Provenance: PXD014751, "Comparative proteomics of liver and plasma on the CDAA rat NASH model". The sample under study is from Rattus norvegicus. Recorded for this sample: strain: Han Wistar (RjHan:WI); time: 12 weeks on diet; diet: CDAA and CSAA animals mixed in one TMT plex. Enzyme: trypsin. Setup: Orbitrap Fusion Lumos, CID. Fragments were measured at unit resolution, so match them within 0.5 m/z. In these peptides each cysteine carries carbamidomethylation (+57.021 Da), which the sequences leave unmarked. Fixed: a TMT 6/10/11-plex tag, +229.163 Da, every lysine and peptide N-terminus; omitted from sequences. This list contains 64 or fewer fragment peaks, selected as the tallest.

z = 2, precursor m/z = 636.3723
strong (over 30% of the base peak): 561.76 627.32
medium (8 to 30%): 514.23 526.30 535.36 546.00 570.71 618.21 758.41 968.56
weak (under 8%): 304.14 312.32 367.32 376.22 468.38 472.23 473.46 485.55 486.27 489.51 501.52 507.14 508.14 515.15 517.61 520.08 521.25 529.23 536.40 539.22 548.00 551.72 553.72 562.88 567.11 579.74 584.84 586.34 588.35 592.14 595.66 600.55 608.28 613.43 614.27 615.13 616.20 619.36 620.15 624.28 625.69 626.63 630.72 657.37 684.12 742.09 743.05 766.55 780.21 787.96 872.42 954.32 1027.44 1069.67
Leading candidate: VAEQTPLTAL
How sure: very strong, 99%
Close rivals: nothing close
PTMs: only the fixed ones
Mass error: -2.8 ppm
Intensity explained: 27%
Termini: one end was not made by the enzyme
Order taken from the database: V1-A2, P6-L7, A9-L10
Fragment matches: [(304.14, "y3+"), (514.23, "y5+"), (515.15, "y5+ M+1"), (529.23, "b3+"), (627.32, "precursor-H2O++"), (657.37, "b4+"), (758.41, "b5+"), (872.42, "y8+"), (968.56, "b7+"), (1069.67, "b8+")]